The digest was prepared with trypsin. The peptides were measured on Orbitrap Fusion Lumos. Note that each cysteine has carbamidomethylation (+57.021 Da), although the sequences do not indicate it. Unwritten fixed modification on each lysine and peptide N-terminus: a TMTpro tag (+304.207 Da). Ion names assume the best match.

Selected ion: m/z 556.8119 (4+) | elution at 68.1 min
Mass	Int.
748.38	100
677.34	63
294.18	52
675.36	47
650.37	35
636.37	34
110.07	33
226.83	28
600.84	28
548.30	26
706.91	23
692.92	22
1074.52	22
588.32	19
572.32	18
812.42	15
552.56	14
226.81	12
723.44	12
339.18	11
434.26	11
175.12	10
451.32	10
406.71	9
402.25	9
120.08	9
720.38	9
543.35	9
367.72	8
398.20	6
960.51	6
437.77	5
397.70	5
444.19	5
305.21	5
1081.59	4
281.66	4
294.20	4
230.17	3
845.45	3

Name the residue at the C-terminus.
The residue is arginine (R).

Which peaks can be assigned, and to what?
675.36 [y5]; 650.37 [b11^2]; 110.07 [immonium H]; 600.84 [b10^2]; 706.91 [b12^2]; 588.32 [y4]; 572.32 [b9^2]; 812.42 [y6]; 552.56 [prec-17^4]; 175.12 [y1]; 406.71 [y6^2]; 402.25 [y3]; 437.77 [b6^2]; 397.70 [y6-18^2]; 305.21 [whole tag]; 1081.59 [y9]; 845.45 [y15-17^2]

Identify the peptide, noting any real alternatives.
1. GGVSLRPGDGVIHSWLNR: 99%

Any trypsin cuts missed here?
No, none.